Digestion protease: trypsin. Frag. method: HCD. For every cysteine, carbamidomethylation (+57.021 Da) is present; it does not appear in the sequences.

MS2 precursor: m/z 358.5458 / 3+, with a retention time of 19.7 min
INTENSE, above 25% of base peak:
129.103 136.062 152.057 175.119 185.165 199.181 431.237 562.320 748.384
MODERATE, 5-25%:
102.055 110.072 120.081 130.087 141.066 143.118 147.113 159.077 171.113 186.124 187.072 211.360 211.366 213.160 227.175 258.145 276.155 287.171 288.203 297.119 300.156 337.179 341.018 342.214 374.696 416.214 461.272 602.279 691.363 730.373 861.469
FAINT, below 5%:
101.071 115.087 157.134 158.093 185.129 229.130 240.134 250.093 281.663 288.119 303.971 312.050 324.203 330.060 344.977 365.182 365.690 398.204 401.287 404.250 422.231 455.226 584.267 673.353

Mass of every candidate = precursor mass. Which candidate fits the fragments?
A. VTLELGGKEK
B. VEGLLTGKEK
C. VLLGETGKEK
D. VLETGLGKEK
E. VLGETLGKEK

C. b and y ions matched in the spectrum: 4 for A, 6 for B, 12 for C, 7 for D and 7 for E.

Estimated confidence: 99%
Ions assigned: y1 (147.11), y2 (276.16), y3 (404.25), y4 (461.27), y5 (562.32), y5 2+ (281.66), y6 (691.36), y7 (748.38), y7 2+ (374.70), y8 (861.47), y8 2+ (431.24), b2 (213.16), y1-H2O (129.10), y1-NH3 (130.09), y2-H2O (258.15), y6-H2O (673.35), y6-H2O 2+ (337.18), y7-H2O (730.37), y7-H2O 2+ (365.69), y8-H2O 2+ (422.23), a2 (185.17), TG-H2O internal (141.07), LG-CO internal (143.12), TG internal (159.08), LG internal (171.11), GK internal (186.12), GE internal (187.07), LL-CO internal (199.18), LL internal (227.18), TGK internal (287.17), GET internal (288.12), LGE internal (300.16), ETGK internal (416.21), E immonium (102.06)